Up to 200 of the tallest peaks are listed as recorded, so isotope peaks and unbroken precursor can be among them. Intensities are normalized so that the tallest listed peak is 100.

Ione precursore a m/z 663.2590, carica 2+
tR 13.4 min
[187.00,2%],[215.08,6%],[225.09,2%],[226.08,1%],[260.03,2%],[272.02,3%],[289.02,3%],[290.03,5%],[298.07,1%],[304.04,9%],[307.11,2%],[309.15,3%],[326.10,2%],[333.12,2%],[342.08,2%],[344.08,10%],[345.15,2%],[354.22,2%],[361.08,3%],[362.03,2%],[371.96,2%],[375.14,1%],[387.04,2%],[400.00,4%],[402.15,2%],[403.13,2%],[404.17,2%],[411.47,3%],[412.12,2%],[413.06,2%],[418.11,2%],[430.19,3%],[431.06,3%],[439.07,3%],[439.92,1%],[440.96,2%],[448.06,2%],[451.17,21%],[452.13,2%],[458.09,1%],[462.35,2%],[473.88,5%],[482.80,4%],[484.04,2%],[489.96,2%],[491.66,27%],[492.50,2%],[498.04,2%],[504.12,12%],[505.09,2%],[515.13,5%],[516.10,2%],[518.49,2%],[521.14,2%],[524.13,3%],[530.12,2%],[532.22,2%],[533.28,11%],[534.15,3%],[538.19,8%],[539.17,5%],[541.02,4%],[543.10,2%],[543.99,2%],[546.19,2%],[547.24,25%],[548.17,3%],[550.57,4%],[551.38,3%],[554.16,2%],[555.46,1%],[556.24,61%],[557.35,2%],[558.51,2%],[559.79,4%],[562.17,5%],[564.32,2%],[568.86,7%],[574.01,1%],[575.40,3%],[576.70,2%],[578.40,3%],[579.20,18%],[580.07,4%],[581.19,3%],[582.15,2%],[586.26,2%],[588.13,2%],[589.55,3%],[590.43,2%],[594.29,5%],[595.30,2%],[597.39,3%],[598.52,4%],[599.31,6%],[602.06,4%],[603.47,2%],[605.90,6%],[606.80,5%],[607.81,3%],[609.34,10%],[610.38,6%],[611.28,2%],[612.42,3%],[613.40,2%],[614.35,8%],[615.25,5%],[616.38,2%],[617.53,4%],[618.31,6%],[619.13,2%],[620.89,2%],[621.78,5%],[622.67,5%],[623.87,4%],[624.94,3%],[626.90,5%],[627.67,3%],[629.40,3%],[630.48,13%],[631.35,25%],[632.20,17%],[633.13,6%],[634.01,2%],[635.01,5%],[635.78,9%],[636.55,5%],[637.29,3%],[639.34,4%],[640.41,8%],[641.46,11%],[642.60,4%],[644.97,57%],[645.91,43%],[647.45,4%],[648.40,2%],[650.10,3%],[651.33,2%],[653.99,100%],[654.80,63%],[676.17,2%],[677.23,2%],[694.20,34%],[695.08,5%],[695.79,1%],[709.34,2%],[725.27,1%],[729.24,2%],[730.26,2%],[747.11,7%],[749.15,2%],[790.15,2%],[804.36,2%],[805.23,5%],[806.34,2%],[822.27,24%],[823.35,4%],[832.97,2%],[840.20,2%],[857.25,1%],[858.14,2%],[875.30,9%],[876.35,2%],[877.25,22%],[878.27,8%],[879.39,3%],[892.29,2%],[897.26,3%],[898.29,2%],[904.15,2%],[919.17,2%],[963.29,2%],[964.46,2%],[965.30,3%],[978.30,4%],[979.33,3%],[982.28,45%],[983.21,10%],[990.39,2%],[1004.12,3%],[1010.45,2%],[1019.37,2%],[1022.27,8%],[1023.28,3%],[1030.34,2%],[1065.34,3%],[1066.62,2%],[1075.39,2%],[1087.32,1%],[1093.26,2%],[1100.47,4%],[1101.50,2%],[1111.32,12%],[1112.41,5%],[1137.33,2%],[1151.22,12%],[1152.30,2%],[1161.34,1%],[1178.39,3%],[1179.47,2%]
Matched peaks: {"215.08": "b2", "304.04": "y2", "344.08": "b3", "451.17": "y3", "452.13": "y3+i", "491.66": "y7^2", "504.12": "b4", "505.09": "b4+i", "547.24": "y8-H2O^2", "556.24": "y8^2", "562.17": "y4-NH3", "579.20": "y4", "580.07": "y4+i", "632.20": "b5", "633.13": "b5+i", "653.99": "prec-H2O^2", "676.17": "y5-H2O", "677.23": "y5-NH3", "694.20": "y5", "695.08": "y5+i", "747.11": "b6", "805.23": "y6-NH3", "806.34": "y6-NH3+i", "822.27": "y6", "823.35": "y6+i", "875.30": "b7", "876.35": "b7+i", "965.30": "y7-NH3", "982.28": "y7", "983.21": "y7+i", "1022.27": "b8", "1023.28": "b8+i", "1111.32": "y8", "1112.41": "y8+i", "1151.22": "b9", "1152.30": "b9+i"}
Rank 1: DVEC[Carbamidomethyl]QDQM[Oxidation]ER (0.99)
Mods: carbamidomethylation on C4 and oxidation on M8; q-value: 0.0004

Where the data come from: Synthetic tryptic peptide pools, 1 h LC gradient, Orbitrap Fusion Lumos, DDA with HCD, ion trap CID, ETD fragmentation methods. Conditions of this sample: run type: standard; material: synthetic tryptic peptide pool. Frag. method: CID. Expect fragment mass errors of up to 0.5 m/z. No biological sample was used; the peptides were synthesised.